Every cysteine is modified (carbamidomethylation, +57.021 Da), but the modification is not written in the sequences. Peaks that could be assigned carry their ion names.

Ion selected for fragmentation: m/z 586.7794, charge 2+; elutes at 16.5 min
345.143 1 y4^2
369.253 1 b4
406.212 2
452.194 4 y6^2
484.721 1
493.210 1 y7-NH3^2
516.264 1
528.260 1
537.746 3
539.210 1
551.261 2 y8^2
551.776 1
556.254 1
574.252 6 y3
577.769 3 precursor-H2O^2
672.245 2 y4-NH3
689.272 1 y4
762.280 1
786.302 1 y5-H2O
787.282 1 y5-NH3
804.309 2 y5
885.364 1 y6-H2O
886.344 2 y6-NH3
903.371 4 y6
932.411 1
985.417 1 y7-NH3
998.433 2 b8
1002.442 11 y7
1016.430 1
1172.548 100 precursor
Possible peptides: {"AVVVDDY[+79.9663]RR": "99%"}
Modifications: phosphorylation on Y7
Formula: C47H78N15O18P
Mass error: +4.7 ppm
Share of listed intensity explained: 91%
Bonds covered: 7 of 8
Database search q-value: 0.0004
Protein match: WD repeat-containing protein 55 (WDR55, Q9H6Y2)
Location: 329-337
Protein's organism: Homo sapiens

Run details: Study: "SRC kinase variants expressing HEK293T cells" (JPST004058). Sample: Homo sapiens. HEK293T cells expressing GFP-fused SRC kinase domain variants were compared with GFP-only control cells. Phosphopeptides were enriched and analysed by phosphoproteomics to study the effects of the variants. Sample details: strain: HEK293T; material: cell lysate; extract: TiO2 phosphopeptide enrichment. The proteins were cleaved with trypsin.